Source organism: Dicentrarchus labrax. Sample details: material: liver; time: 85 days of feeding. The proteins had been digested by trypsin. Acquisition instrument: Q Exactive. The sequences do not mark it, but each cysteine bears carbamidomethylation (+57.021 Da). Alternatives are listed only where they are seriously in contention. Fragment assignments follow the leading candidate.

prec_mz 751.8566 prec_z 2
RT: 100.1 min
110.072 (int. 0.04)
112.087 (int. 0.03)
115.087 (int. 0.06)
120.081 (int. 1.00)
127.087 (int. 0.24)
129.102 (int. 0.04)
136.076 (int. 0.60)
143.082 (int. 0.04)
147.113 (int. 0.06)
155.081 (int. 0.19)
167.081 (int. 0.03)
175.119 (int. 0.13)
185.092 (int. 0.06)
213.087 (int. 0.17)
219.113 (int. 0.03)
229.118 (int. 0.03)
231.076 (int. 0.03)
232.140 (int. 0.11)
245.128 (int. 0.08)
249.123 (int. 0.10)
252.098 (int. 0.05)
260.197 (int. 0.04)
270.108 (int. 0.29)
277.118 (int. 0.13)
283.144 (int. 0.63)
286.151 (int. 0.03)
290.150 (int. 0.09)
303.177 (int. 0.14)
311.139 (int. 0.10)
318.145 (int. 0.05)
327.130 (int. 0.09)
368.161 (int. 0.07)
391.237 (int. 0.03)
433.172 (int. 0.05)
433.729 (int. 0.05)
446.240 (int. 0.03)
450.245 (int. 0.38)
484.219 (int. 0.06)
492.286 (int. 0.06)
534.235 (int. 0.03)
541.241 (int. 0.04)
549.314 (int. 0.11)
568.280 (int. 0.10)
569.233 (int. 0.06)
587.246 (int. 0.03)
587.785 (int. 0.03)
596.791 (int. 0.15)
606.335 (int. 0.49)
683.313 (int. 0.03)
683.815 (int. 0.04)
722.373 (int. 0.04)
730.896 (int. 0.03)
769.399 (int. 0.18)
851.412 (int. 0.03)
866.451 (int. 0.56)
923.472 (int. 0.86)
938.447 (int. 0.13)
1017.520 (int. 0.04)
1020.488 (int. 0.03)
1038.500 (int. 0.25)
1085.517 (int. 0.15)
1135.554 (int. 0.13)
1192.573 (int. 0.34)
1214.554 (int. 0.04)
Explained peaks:
- 175.119: y_1 +R
- 232.140: y_2 +G
- 303.177: y_3 +A
- 450.245: y_4 +F
- 549.314: y_5 +V
- 606.335: y_6 +G
- 769.399: y_7 +Y
- 866.451: y_8 +P
- 433.729: y_8(2+)
- 923.472: y_9 +G
- 1038.500: y_10 +D
- 1135.554: y_11 +P
- 568.280: y_11(2+)
- 1192.573: y_12 +G
- 596.791: y_12(2+)
- 311.139: b_2 +FY
- 368.161: b_3 +G
- 286.151: y_3-NH3
- 1020.488: y_10-H2O
- 587.785: y_12-H2O(2+)
- 283.144: a_2
- 127.087: int(GP-CO)
- 155.081: int(GP)
- 185.092: int(PD-CO)
- 213.087: int(PD)
- 219.113: int(FA)
- 270.108: int(GPD)
- 318.145: int(YGP)
- 327.130: int(GPDG)
- 433.172: int(YGPD)
- 587.246: int(PDGPYG)
- 112.087: imm(R-NH3)
- 120.081: imm(F)
- 136.076: imm(Y)
What it could be:
  FYGPDGPYGVFAGR (confident, 99%)
Chemical formula: C72H95N17O19
Precursor mass error: -0.2 ppm
Matched intensity: 82%
Bonds covered: 12 of 13
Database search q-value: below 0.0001
Protein: Membrane-associated progesterone receptor component 1 (pgrmc1, A0A8P4KEQ8)
Protein positions: 95-108
Neutral mass: 1501.699 Da
Order taken from the database: F1-Y2